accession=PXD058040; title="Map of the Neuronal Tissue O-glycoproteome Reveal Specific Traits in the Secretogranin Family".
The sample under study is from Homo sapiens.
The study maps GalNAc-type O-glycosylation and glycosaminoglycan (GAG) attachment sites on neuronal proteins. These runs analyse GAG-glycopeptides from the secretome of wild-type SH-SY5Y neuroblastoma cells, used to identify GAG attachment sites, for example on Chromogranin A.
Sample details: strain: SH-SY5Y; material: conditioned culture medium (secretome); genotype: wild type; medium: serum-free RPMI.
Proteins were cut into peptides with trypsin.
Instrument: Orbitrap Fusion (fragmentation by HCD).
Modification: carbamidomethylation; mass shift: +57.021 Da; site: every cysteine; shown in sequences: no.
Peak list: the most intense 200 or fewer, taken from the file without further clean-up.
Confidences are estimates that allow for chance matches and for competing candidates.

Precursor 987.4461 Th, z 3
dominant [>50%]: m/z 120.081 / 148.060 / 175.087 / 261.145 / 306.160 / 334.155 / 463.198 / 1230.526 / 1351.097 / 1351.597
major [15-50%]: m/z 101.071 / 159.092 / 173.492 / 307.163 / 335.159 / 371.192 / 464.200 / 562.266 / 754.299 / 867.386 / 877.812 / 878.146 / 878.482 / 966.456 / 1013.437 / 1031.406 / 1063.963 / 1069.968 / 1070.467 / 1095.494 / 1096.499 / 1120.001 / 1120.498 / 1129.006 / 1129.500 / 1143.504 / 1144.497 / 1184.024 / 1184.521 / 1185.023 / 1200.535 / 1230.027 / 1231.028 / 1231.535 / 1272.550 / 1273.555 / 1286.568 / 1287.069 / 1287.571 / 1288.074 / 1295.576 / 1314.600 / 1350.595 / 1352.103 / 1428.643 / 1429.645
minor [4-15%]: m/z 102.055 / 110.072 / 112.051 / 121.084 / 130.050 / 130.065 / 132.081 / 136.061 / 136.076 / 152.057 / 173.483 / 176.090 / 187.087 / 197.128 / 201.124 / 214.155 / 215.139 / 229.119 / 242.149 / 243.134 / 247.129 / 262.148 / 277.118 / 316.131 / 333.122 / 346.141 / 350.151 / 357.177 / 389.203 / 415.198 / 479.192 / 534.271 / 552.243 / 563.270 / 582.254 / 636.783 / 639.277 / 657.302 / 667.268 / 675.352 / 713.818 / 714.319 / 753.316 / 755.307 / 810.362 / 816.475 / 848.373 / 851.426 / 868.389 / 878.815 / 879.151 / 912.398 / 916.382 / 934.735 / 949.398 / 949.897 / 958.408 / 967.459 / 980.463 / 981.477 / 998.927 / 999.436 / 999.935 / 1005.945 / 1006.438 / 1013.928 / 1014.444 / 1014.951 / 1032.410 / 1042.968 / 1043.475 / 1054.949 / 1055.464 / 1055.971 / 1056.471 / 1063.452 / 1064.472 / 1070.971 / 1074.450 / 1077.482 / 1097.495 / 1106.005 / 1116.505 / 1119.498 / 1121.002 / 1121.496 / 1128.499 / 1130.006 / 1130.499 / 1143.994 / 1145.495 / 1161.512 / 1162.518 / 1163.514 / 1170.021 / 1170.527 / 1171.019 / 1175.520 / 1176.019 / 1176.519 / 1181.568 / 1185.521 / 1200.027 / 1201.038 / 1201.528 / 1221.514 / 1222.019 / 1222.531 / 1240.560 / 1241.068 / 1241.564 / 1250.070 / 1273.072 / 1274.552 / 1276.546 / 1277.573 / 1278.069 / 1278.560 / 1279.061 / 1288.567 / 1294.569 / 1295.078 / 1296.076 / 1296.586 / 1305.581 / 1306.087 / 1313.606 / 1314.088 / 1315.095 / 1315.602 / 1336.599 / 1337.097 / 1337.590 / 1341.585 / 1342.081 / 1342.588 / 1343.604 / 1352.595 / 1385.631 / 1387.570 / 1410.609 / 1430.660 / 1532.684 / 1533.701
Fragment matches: y1 +E = 148.060 | y2 +L = 261.145 | y3 +Q = 389.203 | y11 = 1277.573 | y11^2+ = 639.277 | y14 +PTG = 1532.684 | y22^2+ = 1200.027 | y24^2+ +EV = 1314.088 | b2 +FW = 334.155 | b3 +E = 463.198 | b4 +V = 562.266 | b5 +I = 675.352 | b8 +SDE = 1006.438 | b9 +H = 1143.504 | b10 +G = 1200.535 | b11 +I = 1313.606 | b11^2+ = 657.302 | b12 +D = 1428.643 | b18^2+ = 1042.968 | b20^2+ +GD = 1129.006 | b22^2+ +SD = 1230.027 | b23^2+ +L = 1286.568 | b24^2+ +Q = 1350.595 | y1-H2O = 130.050 | y2-H2O = 243.134 | y3-H2O = 371.192 | y23-H2O^2+ = 1240.560 | y24-NH3^2+ = 1305.581 | b20-H2O^2+ = 1120.001 | b24-H2O^2+ = 1341.585 | a2 = 306.160 | a4 = 534.271 | int IS = 201.124 | int LQ-CO = 214.155 | int EV = 229.119 | int LQ = 242.149 | int WE = 316.131 | int DLQ = 357.177 | int WEV = 415.198 | Q immonium = 101.071 | E immonium = 102.055 | H immonium = 110.072 | F immonium = 120.081 | Y immonium = 136.076 | W immonium = 159.092 | F immonium 13C = 121.084 | y2 13C = 262.148 | a2 13C = 307.163 | b2 13C = 335.159 | b3 13C = 464.200 | b4 13C = 563.270 | b18^2+ 13C = 1043.475 | b20-H2O^2+ 13C = 1120.498 | b20-H2O^2+ 13C2 = 1121.002 | b20-H2O^2+ 13C3 = 1121.496 | b20^2+ 13C = 1129.500 | b20^2+ 13C2 = 1130.006 | b20^2+ 13C3 = 1130.499 | b9 13C = 1144.497 | b9 13C2 = 1145.495 | b10 13C = 1201.528 | b22^2+ 13C = 1230.526 | b22^2+ 13C2 = 1231.028 | b22^2+ 13C3 = 1231.535 | y23-H2O^2+ 13C = 1241.068 | y23-H2O^2+ 13C2 = 1241.564 | b23^2+ 13C = 1287.069 | b23^2+ 13C2 = 1287.571 | b23^2+ 13C3 = 1288.074 | y24-NH3^2+ 13C = 1306.087 | y24^2+ 13C = 1314.600 | y24^2+ 13C2 = 1315.095 | y24^2+ 13C3 = 1315.602 | b24-H2O^2+ 13C = 1342.081 | b24-H2O^2+ 13C2 = 1342.588 | b24^2+ 13C = 1351.097 | b24^2+ 13C2 = 1351.597 | b24^2+ 13C3 = 1352.103 | b12 13C = 1429.645 | b12 13C2 = 1430.660
Possible sequences:
* FWEVISDEHGIDPTGTYHGDSDLQLE (confident)
Mods: none
Monoisotopic mass: 2959.3148 Da
Precursor mass error: +0.6 ppm
Intensity explained: 56%
Backbone bonds with an ion: 16 of 25
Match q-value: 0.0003
Measured neutral mass: 2959.316 Da
Cleavage: one end was not made by the enzyme
Stretches of unproven order: F1-W2, S6-E8, P13-G15, T16-H18, G19-D20, S21-D22